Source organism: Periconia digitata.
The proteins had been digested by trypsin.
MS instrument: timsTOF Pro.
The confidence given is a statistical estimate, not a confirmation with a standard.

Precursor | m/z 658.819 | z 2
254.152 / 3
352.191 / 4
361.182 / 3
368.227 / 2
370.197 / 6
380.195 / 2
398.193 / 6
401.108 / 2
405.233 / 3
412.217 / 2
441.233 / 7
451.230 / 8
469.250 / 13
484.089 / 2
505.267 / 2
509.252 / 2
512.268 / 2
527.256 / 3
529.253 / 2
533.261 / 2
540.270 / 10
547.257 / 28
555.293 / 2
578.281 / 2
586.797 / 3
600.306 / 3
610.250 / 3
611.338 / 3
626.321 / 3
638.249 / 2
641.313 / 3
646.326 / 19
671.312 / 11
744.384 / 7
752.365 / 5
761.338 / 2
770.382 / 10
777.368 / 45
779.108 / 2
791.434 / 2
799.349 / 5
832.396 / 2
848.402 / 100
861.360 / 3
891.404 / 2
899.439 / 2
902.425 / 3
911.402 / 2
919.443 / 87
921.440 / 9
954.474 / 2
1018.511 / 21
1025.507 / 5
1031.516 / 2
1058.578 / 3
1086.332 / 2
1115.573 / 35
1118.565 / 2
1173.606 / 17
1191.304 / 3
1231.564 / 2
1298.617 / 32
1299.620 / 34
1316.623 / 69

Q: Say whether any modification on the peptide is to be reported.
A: No reportable modification.

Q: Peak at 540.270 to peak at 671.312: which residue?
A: The gap amounts to 131.042; the matching residue is methionine (M) at residue mass 131.040.

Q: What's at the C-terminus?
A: That is arginine (R).

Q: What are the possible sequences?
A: GSGPVAAMVWEGR
Assignment confidence: 99%

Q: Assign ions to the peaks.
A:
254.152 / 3 n/a
352.191 / 4 n/a
361.182 / 3 y3
368.227 / 2 n/a
370.197 / 6 n/a
380.195 / 2 b5-H2O
398.193 / 6 n/a
401.108 / 2 n/a
405.233 / 3 n/a
412.217 / 2 n/a
441.233 / 7 n/a
451.230 / 8 b6-H2O
469.250 / 13 n/a
484.089 / 2 n/a
505.267 / 2 n/a
509.252 / 2 n/a
512.268 / 2 n/a
527.256 / 3 n/a
529.253 / 2 y4-H2O
533.261 / 2 n/a
540.270 / 10 b7
547.257 / 28 y4
555.293 / 2 n/a
578.281 / 2 y11-NH3²⁺
586.797 / 3 y11²⁺
600.306 / 3 n/a
610.250 / 3 n/a
611.338 / 3 n/a
626.321 / 3 n/a
638.249 / 2 n/a
641.313 / 3 n/a
646.326 / 19 y5
671.312 / 11 b8
744.384 / 7 n/a
752.365 / 5 b9-H2O
761.338 / 2 n/a
770.382 / 10 b9
777.368 / 45 y6
779.108 / 2 n/a
791.434 / 2 n/a
799.349 / 5 n/a
832.396 / 2 n/a
848.402 / 100 y7
861.360 / 3 n/a
891.404 / 2 n/a
899.439 / 2 n/a
902.425 / 3 y8-NH3
911.402 / 2 n/a
919.443 / 87 y8
921.440 / 9 n/a
954.474 / 2 n/a
1018.511 / 21 y9
1025.507 / 5 n/a
1031.516 / 2 n/a
1058.578 / 3 n/a
1086.332 / 2 n/a
1115.573 / 35 y10
1118.565 / 2 n/a
1173.606 / 17 n/a
1191.304 / 3 n/a
1231.564 / 2 n/a
1298.617 / 32 n/a
1299.620 / 34 n/a
1316.623 / 69 n/a

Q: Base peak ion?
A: m/z: 848.402 | Ion: y7 | Description: the last 7 residues (AMVWEGR), charge 1+

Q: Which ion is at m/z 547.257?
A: m/z 547.257, ion y4, the last 4 residues (WEGR), charge 1+.

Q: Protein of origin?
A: Nucleoside diphosphate kinase (PDIGIT_LOCUS3089, A0A9W4U7X8), residues 101 to 113.